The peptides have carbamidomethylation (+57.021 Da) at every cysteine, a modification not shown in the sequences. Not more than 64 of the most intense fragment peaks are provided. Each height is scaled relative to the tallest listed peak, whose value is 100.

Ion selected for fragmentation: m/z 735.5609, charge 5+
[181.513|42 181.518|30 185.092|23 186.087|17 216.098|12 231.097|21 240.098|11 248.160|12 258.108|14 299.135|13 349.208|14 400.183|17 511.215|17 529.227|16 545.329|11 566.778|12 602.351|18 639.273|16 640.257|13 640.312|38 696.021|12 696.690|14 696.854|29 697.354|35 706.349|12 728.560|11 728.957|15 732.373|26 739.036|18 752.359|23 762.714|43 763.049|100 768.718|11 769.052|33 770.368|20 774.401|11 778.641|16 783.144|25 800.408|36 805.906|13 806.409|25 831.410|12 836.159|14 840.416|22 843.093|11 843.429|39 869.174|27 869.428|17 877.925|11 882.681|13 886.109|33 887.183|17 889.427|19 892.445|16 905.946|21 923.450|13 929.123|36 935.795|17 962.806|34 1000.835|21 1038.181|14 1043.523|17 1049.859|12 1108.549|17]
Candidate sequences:
- (+42.01)-AANTEQLTEEQIAEFKEAFALFDKDGDGTITTK, probability 0.90
Elemental formula: C161H249N39O59
Monoisotopic mass: 3672.7683 Da
Bond coverage: 10 of 32
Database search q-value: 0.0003
Protein's organism: Chlamydomonas reinhardtii
Residues whose order the peaks leave open: A1-A2, Q6-L7, T8-Q11, A13-K16, E17-I30, T32-K33
Peak labels:
- 248.16: y2
- 349.21: y3
- 768.72: y21(3+)
- 806.41: y22(3+)
- 185.09: b2
- 299.14: b3
- 400.18: b4
- 529.23: b5
- 770.37: b7
- 923.45: b16(2+)
- 545.33: y5-18
- 602.35: y6-18
- 774.40: y8-18
- 889.43: y9-18
- 566.78: y11-18(2+)
- 640.31: y12-18(2+)
- 696.85: y13-18(2+)
- 732.37: y14-18(2+)
- 805.91: y15-18(2+)
- 905.95: y17-18(2+)
- 1043.52: y19-18(2+)
- 1108.55: y20-17(2+)
- 511.22: b5-18
- 639.27: b6-18
- 640.26: b6-17
- 752.36: b7-18
- 697.35: y13-18(2+) M+1

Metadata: The sample derives from Chlamydomonas reinhardtii. Conditions of this sample: strain: CC-4422 (dhc1b-3, mt+); genotype: dhc1b-3 temperature-sensitive dynein-2 heavy chain mutant; material: cilia; treatment: 34 °C for 10 hours, in situ DSSO cross-linking; medium: Tris-acetate-phosphate (TAP); extract: DSSO cross-linked peptides, size exclusion chromatography fraction; fraction: SEC B2. Enzyme used for proteolysis: trypsin. Run on Orbitrap Eclipse.